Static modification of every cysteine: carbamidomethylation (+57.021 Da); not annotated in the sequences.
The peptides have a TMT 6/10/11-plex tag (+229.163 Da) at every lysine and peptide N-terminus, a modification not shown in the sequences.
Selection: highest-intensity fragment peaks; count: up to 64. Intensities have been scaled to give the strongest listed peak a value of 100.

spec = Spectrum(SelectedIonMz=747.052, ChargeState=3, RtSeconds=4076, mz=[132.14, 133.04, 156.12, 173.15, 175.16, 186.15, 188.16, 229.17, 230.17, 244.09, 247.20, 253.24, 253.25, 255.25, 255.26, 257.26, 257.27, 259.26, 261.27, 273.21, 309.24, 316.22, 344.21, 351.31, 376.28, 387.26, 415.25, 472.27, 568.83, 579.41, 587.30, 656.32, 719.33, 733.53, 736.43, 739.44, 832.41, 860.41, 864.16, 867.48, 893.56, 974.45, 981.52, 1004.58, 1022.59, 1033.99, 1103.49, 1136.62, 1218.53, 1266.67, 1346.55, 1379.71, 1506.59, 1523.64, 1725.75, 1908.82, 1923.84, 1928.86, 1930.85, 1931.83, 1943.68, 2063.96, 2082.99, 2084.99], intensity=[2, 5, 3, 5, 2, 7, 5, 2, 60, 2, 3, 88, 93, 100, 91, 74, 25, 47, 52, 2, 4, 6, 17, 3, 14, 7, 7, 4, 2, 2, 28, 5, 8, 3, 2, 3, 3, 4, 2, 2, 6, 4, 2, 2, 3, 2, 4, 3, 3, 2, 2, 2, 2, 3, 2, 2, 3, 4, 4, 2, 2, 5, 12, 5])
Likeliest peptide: NAGDCLNENECKK
ID confidence: 90%
Modifications: only the fixed ones; Bond coverage: 11 of 12; Protein match: Leucine-rich repeat-containing protein 59 (MGAL_10B014309, A0A8B6ELV7); Location: 122-134; Organism: Mytilus galloprovincialis
Assignments:
mz,ion
133.04,immonium C(cam)
230.17,tag ion
316.22,a1
344.21,b1
376.28,y1
387.26,a2
415.25,b2
472.27,b3
568.83,y5++
587.30,b4
733.53,y2
832.41,a6
860.41,b6
893.56,y3
974.45,b7
1004.58,y4-H2O
1022.59,y4
1103.49,b8
1379.71,y7
1506.59,b11

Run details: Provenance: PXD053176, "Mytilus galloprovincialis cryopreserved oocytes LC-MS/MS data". Sample species: Mytilus galloprovincialis. Recorded for this sample: material: oocytes; multiplexed conditions: seawater control, DMSO 1.5 M, ethylene glycol 1.5 M, each cryoprotectant with flash freezing or monitored slow freezing; fraction: 3. Proteolysis: trypsin. Which instrument? LTQ Orbitrap Elite.